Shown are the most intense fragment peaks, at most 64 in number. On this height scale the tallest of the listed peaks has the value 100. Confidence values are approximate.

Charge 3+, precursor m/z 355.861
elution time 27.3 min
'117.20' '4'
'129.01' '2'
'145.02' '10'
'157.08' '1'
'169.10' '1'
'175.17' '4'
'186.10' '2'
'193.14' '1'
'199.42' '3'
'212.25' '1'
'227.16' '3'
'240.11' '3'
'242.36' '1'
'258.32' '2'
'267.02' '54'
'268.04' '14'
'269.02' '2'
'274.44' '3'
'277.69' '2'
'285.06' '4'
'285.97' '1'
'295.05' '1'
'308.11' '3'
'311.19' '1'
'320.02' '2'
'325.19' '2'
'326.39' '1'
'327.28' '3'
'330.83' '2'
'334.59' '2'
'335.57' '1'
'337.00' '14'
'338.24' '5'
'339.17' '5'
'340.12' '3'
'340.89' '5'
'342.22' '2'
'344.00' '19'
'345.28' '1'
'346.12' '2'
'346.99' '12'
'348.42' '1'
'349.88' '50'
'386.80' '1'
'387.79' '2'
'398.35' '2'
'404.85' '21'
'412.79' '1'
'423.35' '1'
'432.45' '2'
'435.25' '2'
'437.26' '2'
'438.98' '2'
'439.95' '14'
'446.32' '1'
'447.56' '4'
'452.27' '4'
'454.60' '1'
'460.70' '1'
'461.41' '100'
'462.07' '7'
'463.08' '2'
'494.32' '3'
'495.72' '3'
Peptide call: GSLK(cam)ADYVR
Confidence in the match: 30%
Close rivals: GSLKAD(cam)YVR, probability 20%
Annotated peaks, assuming the first: {"117.20": "a2", "145.02": "b2", "175.17": "y1", "337.00": "y8 3+", "349.88": "parent-H2O 3+", "404.85": "y6 2+", "461.41": "y7 2+"}

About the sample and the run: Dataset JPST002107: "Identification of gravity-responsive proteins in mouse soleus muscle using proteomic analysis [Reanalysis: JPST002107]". The sample material stems from Mus musculus. Protein cleavage by trypsin. Run on LTQ Orbitrap Elite, fragmented with CID. Low-resolution MS/MS; allow 0.5 m/z on fragment masses.